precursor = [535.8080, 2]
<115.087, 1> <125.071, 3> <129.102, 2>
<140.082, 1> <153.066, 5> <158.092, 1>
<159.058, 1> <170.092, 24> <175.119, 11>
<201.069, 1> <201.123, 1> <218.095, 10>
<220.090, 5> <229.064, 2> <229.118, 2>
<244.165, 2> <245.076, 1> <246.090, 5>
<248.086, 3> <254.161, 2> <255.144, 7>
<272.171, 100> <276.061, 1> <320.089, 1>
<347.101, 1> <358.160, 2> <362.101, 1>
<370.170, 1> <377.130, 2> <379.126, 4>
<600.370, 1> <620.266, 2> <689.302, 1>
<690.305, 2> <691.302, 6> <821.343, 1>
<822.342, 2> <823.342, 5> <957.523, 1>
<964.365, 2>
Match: IDEIIDKPK
Reliability: 90%
Also possible: -
Mods: none; Formula: C48H83N11O16; Precursor error: -0.4 ppm; Explained intensity: 5%; Bonds covered: 5 of 8; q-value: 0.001; From protein: Arginine-hydroxylase NDUFAF5, mitochondrial (LOC118280430, A0A9R0DJ64); Location: 347-355; Order not shown by the fragments: I5-K7, P8-K9
Fragment matches:
m/z 129.102: y1-H2O
m/z 201.123: a2
m/z 229.118: b2
m/z 244.165: y2
m/z 358.160: b3
m/z 600.370: y5
m/z 957.523: y8

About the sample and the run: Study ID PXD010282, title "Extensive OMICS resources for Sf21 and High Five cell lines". Species listed for the study: Spodoptera frugiperda and Trichoplusia ni. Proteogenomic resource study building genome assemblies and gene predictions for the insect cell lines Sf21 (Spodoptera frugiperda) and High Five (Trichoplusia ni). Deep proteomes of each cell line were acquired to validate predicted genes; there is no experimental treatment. Experimental condition: strain: Sf21; material: cells; extract: tryptic peptides, high pH reversed-phase prefractionated; method: MaxQuant Andromeda peak list, HCD FTMS. The protease here was trypsin. Where isotope peaks gave a fragment's charge, it was converted to its singly charged m/z.